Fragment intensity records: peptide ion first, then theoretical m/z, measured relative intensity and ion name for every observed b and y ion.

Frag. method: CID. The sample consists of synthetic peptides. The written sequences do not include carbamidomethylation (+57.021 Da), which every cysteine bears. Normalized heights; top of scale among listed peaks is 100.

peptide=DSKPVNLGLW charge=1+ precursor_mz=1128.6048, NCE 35
318.181	1	y2
331.161	1	b3
375.203	1	y3
428.214	1	b4
488.287	1	y4
527.282	5	b5
602.330	4	y5
641.325	5	b6
701.398	2	y6
754.409	20	b7
798.451	66	y7
811.431	7	b8
924.515	50	b9
926.546	19	y8
1013.578	100	y9

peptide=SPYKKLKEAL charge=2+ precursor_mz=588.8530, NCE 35
185.092	5	b2
203.139	3	y2
287.184	6	y5^2
332.182	5	y3
348.155	15	b3
351.231	1	y6^2
359.218	3	b6^2
415.279	10	y7^2
423.266	20	b7^2
460.277	29	y4
476.250	53	b4
487.787	37	b8^2
496.811	74	y8^2
523.306	100	b9^2
545.337	48	y9^2
573.361	40	y5
604.345	9	b5
701.456	50	y6
717.429	23	b6
829.551	46	y7
845.524	15	b7
974.567	10	b8
992.614	15	y8
1045.604	1	b9
1089.667	1	y9

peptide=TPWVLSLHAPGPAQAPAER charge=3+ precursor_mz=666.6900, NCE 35
188.103	1	y3^2
199.108	1	b2
236.629	1	y4^2
272.148	1	y5^2
304.162	1	y2
336.177	1	y6^2
371.696	1	y7^2
375.199	1	y3
385.187	8	b3
420.222	14	y8^2
448.733	2	y9^2
467.761	20	b8^2
472.251	19	y4
484.255	12	b4
497.259	100	y10^2
503.279	24	b9^2
532.778	23	y11^2
543.289	15	y5
551.806	3	b10^2
580.317	6	b11^2
597.340	13	b5
601.307	33	y12^2
628.843	1	b12^2
657.849	7	y13^2
671.347	4	y6
684.372	1	b6
701.365	22	y14^2
728.391	7	b14^2
742.384	5	y7
757.907	72	y15^2
763.909	8	b15^2
797.456	2	b7
807.442	31	y16^2
812.436	1	b16^2
839.437	9	y8
847.954	1	b17^2
896.458	5	y9
900.481	41	y17^2
912.476	2	b18^2
934.515	7	b8
949.008	1	y18^2
993.511	35	y10
1005.552	30	b9
1064.548	4	y11
1102.604	1	b10
1159.626	2	b11
1201.607	1	y12
1256.679	1	b12
1327.716	1	b13

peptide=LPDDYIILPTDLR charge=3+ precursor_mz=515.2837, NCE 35
175.119	86	y1
202.119	1	y3^2
211.144	3	b2
288.203	22	y2
301.169	26	y5^2
326.171	8	b3
357.711	7	y6^2
403.230	5	y3
414.253	8	y7^2
441.198	22	b4
504.278	18	y4
552.327	2	y9^2
601.330	27	y5
604.261	9	b5
667.354	3	y11^2
714.414	4	y6
715.880	8	y12^2
717.345	33	b6
827.499	2	y7
830.429	100	b7
943.513	49	b8
1040.566	1	b9
1103.646	1	y9